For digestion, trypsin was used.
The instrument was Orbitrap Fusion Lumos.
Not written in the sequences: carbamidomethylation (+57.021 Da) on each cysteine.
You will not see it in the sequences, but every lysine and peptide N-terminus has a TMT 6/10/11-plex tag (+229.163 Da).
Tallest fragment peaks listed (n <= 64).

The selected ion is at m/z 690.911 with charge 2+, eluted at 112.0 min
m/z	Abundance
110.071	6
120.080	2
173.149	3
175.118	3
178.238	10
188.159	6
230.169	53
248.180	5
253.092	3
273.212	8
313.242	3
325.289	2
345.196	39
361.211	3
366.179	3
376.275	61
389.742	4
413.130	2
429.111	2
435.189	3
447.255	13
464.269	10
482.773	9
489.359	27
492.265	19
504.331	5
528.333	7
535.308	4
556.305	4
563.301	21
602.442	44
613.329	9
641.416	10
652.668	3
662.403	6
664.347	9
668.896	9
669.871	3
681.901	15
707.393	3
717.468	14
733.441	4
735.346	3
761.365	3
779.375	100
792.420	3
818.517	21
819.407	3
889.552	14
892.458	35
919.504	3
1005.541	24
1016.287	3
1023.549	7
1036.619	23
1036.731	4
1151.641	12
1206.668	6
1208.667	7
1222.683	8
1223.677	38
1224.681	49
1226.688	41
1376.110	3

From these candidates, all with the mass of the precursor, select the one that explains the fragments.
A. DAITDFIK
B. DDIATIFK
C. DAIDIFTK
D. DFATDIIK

D. Matched ions (b and y): 6 for A, 4 for B, 4 for C and 14 for D.

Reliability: 99%
Annotated peaks:
imm(F) 120.080
intact tag 230.169
b1+ 345.196
y1+ 376.275
internal FATD 435.189
a2+ 464.269
y2+ 489.359
b2+ 492.265
a3+ 535.308
b3+ 563.301
y3+ 602.442
b4+ 664.347
prec-H2O++ 681.901
y4+ 717.468
b5-H2O+ 761.365
b5+ 779.375
y5+ 818.517
y6+ 889.552
b6+ 892.458
b7+ 1005.541
y7+ 1036.619